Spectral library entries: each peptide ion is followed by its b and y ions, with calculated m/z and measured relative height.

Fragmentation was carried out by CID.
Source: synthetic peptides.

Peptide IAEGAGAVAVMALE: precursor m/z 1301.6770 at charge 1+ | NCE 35
<peaks>
1154.624 (100) b13;
1041.540 (74) b12;
970.503 (43) b11;
839.462 (31) b10;
740.394 (19) b9;
669.357 (8) b8;
988.513 (3) y11;
570.288 (2) b7;
1117.556 (2) y12
</peaks>

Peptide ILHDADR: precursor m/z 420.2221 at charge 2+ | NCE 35
<peaks>
307.138 (100) y5++;
613.269 (28) y5;
364.234 (15) b3;
476.210 (14) y4;
363.680 (13) y6++;
175.119 (5) y1;
227.175 (5) b2;
550.298 (5) b5;
361.183 (4) y3;
665.325 (3) b6;
479.261 (2) b4;
726.353 (2) y6
</peaks>

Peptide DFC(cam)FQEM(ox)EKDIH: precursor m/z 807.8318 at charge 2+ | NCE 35
<peaks>
750.318 (100) y11++;
1459.587 (54) b11;
1346.503 (51) b10;
676.784 (37) y10++;
788.361 (31) y6;
269.161 (20) y2;
917.403 (19) y7;
423.133 (18) b3;
1192.530 (15) y9;
512.283 (14) y4;
698.260 (14) b5;
730.297 (12) b11++;
1045.462 (12) y8;
641.325 (11) y5;
1103.381 (11) b8;
596.769 (10) y9++;
673.755 (8) b10++;
827.303 (8) b6;
384.188 (7) y3;
974.338 (6) b7;
570.202 (5) b4;
1231.476 (5) b9;
263.103 (2) b2;
616.242 (2) b9++;
1352.561 (2) y10;
459.205 (1) y7++;
523.235 (1) y8++
</peaks>